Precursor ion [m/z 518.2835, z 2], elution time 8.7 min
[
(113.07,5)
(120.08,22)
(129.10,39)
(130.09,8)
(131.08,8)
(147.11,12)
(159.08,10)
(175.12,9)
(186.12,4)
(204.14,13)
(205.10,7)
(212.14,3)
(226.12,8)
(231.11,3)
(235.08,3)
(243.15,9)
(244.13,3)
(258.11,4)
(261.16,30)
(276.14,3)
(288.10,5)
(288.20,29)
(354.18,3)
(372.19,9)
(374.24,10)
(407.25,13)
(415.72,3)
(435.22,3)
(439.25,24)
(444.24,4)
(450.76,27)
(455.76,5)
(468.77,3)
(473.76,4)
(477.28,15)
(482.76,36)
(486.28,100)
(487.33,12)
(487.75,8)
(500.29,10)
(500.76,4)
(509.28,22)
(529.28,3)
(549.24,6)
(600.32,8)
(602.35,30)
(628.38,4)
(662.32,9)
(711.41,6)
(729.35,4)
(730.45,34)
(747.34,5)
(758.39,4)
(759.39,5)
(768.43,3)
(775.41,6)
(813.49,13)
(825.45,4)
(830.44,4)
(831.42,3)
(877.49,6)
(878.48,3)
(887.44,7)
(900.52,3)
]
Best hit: ASM[Oxidation]KDLLGGK
Certainty: 0.99
Modified residues: oxidation on M3
Calculated mass: 1034.5430 Da
Mass error: +9.1 ppm
Matched intensity: 71%
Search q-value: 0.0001
Protein's organism: Acididesulfobacillus acetoxydans
Neutral mass: 1034.552 Da
Order not fixed by the main ion series: none
Peak identities: 129.10 is y1-H2O, 130.09 is y1-NH3, 131.08 is a2, 147.11 is y1, 159.08 is b2, 186.12 is y2-H2O, 204.14 is y2, 235.08 is SM[Oxidation] internal, 243.15 is y3-H2O, 244.13 is y3-NH3, 261.16 is y3, 276.14 is M[Oxidation]K internal, 288.10 is b3-H2O, 374.24 is y4, 407.25 is y8-CH4SO^2, 439.25 is y8^2, 450.76 is y9-CH4SO^2, 473.76 is y9-H2O^2, 482.76 is y9^2, 486.28 is precursor-CH4SO^2, 487.33 is y5, 509.28 is precursor-H2O^2, 549.24 is b5, 602.35 is y6, 662.32 is b6, 711.41 is b7-CH4SO, 730.45 is y7, 768.43 is b8-CH4SO, 775.41 is b7, 813.49 is y8-CH4SO, 825.45 is b9-CH4SO, 877.49 is y8, 900.52 is y9-CH4SO

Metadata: This sample is of Acididesulfobacillus acetoxydans origin. Protease used: trypsin. MS instrument: Orbitrap Exploris 480 | fragmentation: HCD.